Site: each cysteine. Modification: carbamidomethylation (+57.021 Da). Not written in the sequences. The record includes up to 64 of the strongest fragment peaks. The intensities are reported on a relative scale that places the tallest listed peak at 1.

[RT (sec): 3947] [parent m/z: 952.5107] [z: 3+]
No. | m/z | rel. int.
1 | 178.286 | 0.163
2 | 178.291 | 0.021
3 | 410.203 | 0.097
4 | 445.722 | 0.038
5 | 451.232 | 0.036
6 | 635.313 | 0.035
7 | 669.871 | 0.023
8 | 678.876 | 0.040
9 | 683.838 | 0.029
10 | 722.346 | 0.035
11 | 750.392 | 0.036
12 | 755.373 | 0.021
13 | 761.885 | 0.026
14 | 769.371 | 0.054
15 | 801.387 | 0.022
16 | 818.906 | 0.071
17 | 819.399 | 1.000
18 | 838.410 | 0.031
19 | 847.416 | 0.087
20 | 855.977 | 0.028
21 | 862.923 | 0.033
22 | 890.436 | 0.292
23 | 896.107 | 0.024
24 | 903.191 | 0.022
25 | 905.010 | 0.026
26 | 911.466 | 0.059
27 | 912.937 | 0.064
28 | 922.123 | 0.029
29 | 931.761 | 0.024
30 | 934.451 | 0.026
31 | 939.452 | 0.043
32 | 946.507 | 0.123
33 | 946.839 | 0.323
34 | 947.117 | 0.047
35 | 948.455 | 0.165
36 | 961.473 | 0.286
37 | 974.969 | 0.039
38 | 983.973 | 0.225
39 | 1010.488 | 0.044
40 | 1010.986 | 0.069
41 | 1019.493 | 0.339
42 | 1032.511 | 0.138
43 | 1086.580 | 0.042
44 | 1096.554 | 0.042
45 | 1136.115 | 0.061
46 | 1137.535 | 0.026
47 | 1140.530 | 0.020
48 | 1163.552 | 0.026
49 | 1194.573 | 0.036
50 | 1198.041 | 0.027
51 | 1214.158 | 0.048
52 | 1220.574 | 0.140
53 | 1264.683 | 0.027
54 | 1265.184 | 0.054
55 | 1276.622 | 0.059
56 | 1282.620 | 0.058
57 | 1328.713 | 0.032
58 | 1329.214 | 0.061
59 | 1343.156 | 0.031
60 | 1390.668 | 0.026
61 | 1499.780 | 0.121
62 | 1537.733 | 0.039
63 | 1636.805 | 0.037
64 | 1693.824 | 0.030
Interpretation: QAGATGVVTALHHIPNGEVWSVEEILK
Confidence: 60%
Runners-up: something unlisted (confidence 40%)
Interpreted peaks: 946.839 = prec-NH3³⁺; 946.507 = prec-H2O³⁺; 1499.780 = y13; 1136.115 = y20²⁺; 1329.214 = y25²⁺ isotope; 1265.184 = y23²⁺ isotope; 1214.158 = y22²⁺; 1086.580 = y19²⁺; 678.876 = b14²⁺; 750.392 = y13²⁺; 1328.713 = y25²⁺; 1264.683 = y23²⁺; 669.871 = b14-H2O²⁺
Probable second peptide in the scan: GNPTVEAEVHLEGGFVGMAAAPSGASTGSR (3+, m/z 952.79): 635.313 = y7; 722.346 = y8; 819.399 = y9; 890.436 = y10; 961.473 = y11; 1032.511 = y12; 1163.552 = y13; 1220.574 = y14; 1276.622 = b12; 1390.668 = b14; 1537.733 = b15; 1636.805 = b16; 1693.824 = b17

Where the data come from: The sample was taken from Escherichia coli. Sample conditions: fraction: peptide SEC fraction 7. Peptides were generated by digestion with trypsin. Peptides were fragmented with HCD and the spectra were recorded on Orbitrap Fusion Lumos.